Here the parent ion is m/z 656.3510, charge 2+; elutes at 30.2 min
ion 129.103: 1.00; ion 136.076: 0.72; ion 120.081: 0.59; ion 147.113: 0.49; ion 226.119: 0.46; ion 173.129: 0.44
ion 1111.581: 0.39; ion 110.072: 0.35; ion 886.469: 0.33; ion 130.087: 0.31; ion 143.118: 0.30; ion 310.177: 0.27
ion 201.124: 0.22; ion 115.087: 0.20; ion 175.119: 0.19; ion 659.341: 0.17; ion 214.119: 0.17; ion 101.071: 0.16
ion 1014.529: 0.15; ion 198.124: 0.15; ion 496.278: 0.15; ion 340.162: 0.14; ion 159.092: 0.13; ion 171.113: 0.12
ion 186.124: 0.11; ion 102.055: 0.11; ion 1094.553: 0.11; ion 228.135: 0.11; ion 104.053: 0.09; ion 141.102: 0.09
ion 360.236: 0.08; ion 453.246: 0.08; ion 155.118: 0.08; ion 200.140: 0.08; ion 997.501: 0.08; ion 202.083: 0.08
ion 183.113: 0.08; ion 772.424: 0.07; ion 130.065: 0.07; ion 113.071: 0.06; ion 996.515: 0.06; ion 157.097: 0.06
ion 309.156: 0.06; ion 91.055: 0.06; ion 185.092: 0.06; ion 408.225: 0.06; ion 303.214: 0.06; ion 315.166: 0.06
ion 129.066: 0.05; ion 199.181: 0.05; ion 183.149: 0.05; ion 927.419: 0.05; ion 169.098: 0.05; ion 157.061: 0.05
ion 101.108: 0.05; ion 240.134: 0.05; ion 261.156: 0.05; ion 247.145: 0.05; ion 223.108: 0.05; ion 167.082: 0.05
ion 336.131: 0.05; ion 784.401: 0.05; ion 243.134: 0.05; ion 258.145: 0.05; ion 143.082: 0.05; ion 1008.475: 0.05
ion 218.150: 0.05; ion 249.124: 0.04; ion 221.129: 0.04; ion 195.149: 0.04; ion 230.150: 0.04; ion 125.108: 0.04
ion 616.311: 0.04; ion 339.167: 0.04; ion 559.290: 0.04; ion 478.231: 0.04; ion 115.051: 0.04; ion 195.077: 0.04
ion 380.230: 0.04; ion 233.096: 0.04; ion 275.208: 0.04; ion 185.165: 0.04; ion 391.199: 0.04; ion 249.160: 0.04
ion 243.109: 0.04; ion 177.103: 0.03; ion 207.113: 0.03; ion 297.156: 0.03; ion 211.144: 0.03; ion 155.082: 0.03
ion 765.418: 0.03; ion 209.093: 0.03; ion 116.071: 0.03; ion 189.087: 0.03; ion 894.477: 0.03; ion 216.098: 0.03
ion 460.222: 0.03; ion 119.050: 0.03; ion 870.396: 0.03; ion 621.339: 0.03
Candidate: LSPQNLYSVYK
Conf.: near certain, 99%
Close rivals: -
Formula: C61H94N14O18
Calculated monoisotopic mass: 1310.6871 Da
Precursor error: +0.3 ppm
Explained intensity: 49%
Bond coverage: 8 of 10
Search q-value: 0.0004
Species: Plasmodium falciparum
Residues the ladder does not order: L1-S2, S8-V9
Interpreted peaks: imm(Q) at 101.071; imm(K) at 101.108; y1-H2O at 129.103; y1-NH3 at 130.087; imm(Y) at 136.076; y1 at 147.113; a2 at 173.129; b2-H2O at 183.113; b2 at 201.124; y2 at 310.177; int(PQN) at 340.162; int(NLY) at 391.199; b4-H2O at 408.225; int(PQNL) at 453.246; int(NLYS) at 478.231; y4 at 496.278; int(PQNLY) at 616.311; y5 at 659.341; y6 at 772.424; y7 at 886.469; y8-H2O at 996.515; y8-NH3 at 997.501; y8 at 1014.529; y9-NH3 at 1094.553; y9 at 1111.581

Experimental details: organism=Plasmodium falciparum 3D7. Recorded for this sample: strain: 3D7; genotype: PfMed31 HA-tagged; treatment: bait: PfMed31-HA. Digestion enzyme: trypsin. Instrument used: Q Exactive.